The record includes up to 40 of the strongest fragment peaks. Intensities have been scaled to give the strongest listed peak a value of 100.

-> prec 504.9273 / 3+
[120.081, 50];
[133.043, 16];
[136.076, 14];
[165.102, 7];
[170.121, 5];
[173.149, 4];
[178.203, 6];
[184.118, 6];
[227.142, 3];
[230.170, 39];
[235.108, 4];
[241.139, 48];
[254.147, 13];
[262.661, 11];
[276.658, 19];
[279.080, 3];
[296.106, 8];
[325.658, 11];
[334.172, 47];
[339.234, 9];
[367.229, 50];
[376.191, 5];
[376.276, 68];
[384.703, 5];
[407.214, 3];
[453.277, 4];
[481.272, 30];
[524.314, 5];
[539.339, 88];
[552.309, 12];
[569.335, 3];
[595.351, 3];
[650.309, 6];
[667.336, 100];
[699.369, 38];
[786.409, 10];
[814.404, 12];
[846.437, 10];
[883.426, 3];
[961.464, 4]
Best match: [TMT6plex]-HNADFC[Carbamidomethyl]YK[TMT6plex] (99%)
Share of listed intensity explained: 89%; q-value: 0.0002; Protein's organism: Mus musculus; Observed mass: 1511.760 Da; Order taken from the database: none
Identified fragments:
[120.081, 50] [immonium F];
[133.043, 16] [immonium C(cam)];
[136.076, 14] [immonium Y];
[165.102, 7] [n/a];
[170.121, 5] [n/a];
[173.149, 4] [n/a];
[178.203, 6] [n/a];
[184.118, 6] [b_1²⁺];
[227.142, 3] [n/a];
[230.170, 39] [tag ion];
[235.108, 4] [n/a];
[241.139, 48] [b_2²⁺];
[254.147, 13] [n/a];
[262.661, 11] [n/a];
[276.658, 19] [b_3²⁺];
[279.080, 3] [n/a];
[296.106, 8] [n/a];
[325.658, 11] [b_4-NH3²⁺];
[334.172, 47] [b_4²⁺];
[339.234, 9] [a_1];
[367.229, 50] [b_1];
[376.191, 5] [n/a];
[376.276, 68] [y_1];
[384.703, 5] [n/a];
[407.214, 3] [n/a];
[453.277, 4] [a_2];
[481.272, 30] [b_2];
[524.314, 5] [a_3];
[539.339, 88] [y_2];
[552.309, 12] [b_3];
[569.335, 3] [n/a];
[595.351, 3] [n/a];
[650.309, 6] [b_4-NH3];
[667.336, 100] [b_4];
[699.369, 38] [y_3];
[786.409, 10] [a_5];
[814.404, 12] [b_5];
[846.437, 10] [y_4];
[883.426, 3] [n/a];
[961.464, 4] [y_5]

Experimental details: Sampled organism(s): Mus musculus. Experimental condition: run type: fraction series; material: liver; genotype: Hlcs floxed; time: 24 h fasted; tmt mix: eGFP-injected control and iCre-injected Hlcs liver knockout; fraction: 2. Cleaved with trypsin. Mass spectrometer Orbitrap Fusion Lumos, fragmentation HCD.